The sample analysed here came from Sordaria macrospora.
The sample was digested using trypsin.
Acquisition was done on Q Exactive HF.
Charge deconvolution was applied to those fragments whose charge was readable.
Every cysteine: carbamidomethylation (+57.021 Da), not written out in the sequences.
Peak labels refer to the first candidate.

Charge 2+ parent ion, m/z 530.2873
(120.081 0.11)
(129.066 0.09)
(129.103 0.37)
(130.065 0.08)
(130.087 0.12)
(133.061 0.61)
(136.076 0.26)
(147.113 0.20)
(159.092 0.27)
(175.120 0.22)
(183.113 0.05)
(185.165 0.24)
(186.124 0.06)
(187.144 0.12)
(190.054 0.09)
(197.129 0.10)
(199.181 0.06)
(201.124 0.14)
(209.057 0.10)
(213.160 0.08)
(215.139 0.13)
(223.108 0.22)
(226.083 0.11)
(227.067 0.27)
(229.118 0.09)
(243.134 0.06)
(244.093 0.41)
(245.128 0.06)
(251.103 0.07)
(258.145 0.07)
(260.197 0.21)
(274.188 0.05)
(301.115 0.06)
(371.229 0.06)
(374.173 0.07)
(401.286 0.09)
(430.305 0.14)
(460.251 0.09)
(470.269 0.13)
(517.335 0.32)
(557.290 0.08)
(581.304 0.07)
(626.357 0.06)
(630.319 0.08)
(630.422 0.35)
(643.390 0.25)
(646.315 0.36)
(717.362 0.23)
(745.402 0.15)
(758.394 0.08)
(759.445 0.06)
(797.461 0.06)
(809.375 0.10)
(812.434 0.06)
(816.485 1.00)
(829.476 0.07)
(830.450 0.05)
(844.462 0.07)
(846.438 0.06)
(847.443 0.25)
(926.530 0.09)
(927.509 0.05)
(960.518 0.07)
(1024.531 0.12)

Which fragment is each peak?
y(1) +K 147.113; y(2) +L 260.197; y(4) +GI 430.305; y(5) +S 517.335; y(6) +L 630.422; y(8) +GE 816.485; b(2) +DQ 244.093; b(3) +G 301.115; y(1)-H2O 129.103; y(1)-NH3 130.087; y(7)-H2O 2+ 371.229; y(9)-H2O 926.530; y(9)-NH3 927.509; b(2)-H2O 226.083; b(2)-NH3 227.067; int LSG 258.145

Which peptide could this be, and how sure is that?
DQGELSGILK, firm, 99%

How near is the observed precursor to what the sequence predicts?
m/z (calc) = 530.2877; error = -0.7 ppm.